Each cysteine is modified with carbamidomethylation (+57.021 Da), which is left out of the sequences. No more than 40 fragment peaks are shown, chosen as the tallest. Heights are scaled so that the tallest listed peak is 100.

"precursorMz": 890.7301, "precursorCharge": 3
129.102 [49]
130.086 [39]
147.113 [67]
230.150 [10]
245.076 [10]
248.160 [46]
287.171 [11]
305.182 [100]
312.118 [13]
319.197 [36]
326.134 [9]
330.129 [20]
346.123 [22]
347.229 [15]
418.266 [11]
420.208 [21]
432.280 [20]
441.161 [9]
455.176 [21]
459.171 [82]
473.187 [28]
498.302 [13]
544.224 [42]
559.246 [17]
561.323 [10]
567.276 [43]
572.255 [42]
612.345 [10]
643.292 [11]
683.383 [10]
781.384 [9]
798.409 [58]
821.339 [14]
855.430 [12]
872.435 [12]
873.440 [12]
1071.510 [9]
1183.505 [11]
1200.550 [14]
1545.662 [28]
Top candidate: RVIENADGSEEETDTRDADFN[+0.9840]GTK
Est. probability: 0.99
Not ruled out: none found
Bond coverage: 13 of 23
From protein: Myosin-11 (MYH11, P35749)
Protein positions: 1946-1969
Measured neutral mass: 2669.168 Da
Peak assignments: y1-H2O = 129.102; y1-NH3 = 130.086; y1 = 147.113; y2-H2O = 230.150; y2 = 248.160; y3-H2O = 287.171; y3 = 305.182; int SEE = 346.123; y4 = 420.208; b4 = 498.302; y5 = 567.276; b5 = 612.345; b6 = 683.383; b7-NH3 = 781.384; b7 = 798.409; b8 = 855.430; b10 = 1071.510; b21²⁺ = 1183.505; b11 = 1200.550; b14 = 1545.662

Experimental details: The origin of the sample is Homo sapiens. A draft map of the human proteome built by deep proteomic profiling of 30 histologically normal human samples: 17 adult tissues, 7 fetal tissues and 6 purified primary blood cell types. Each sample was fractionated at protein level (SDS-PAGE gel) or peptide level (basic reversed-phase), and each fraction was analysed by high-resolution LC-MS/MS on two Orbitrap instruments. Enzyme used for proteolysis: trypsin. Fragmentation type: HCD.